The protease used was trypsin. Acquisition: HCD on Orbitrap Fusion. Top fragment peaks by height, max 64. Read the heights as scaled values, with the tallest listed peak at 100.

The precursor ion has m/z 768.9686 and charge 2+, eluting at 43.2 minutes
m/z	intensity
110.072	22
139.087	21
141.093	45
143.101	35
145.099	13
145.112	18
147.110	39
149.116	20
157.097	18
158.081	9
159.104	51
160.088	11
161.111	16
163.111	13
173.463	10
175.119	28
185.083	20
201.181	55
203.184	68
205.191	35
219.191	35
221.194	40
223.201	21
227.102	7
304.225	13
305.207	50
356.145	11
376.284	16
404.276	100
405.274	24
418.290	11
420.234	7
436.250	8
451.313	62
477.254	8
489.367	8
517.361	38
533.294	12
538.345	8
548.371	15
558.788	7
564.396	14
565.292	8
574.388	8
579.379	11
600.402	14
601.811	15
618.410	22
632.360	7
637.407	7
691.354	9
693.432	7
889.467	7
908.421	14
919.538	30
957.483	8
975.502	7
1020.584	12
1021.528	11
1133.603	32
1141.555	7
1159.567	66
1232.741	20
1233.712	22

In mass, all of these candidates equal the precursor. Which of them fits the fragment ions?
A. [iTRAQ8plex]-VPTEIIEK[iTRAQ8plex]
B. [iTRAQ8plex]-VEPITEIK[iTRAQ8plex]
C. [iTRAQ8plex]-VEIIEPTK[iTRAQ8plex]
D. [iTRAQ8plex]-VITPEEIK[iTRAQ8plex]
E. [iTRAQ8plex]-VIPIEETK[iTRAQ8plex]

Option D. Matching the b and y ions to the spectrum gives 3 for A, 4 for B, 2 for C, 8 for D and 4 for E.

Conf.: 99%
What each peak is: tag ion at 305.21, a1 at 376.28, b1 at 404.28, y1 at 451.31, a2 at 489.37, b2 at 517.36, y2 at 564.40, b3-H2O at 600.40, b3 at 618.41, y3 at 693.43, y5 at 919.54, y6 at 1020.58